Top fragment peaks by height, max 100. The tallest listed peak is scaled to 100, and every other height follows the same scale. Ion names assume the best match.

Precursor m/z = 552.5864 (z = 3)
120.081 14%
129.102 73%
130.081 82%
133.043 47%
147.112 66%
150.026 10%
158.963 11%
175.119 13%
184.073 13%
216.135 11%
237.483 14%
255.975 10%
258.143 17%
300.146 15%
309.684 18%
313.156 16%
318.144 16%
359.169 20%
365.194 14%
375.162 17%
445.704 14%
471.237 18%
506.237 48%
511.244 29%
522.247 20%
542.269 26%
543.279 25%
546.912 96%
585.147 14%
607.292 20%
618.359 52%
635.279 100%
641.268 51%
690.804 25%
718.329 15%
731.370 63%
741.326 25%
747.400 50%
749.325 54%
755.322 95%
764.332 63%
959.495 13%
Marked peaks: 147.112 [y1], 618.359 [y5], 309.684 [y5++], 747.400 [y6], 511.244 [y8++], 359.169 [b3], 506.237 [b4], 635.279 [b5], 318.144 [b5++], 749.325 [b6], 375.162 [b6++], 641.268 [b10++], 690.804 [b11++], 755.322 [b12++], 129.102 [y1-H2O], 258.143 [y2-H2O], 365.194 [y6-H2O++], 445.704 [y7-NH3++], 546.912 [prec-NH3+++], 120.081 [immonium F], 133.043 [immonium C(cam)]
Sequence: SRDFENC(+57.02)ESRVEK - 0.99
Mass error: +0.3 ppm
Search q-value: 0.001
Neutral mass: 1654.737 Da
Residues the ladder does not order: S1-D3, S9-R10

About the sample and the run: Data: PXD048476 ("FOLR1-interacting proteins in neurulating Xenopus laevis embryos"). Sample origin: Xenopus laevis. Proteolysis: trypsin. Tandem mass spectra were obtained on Q Exactive.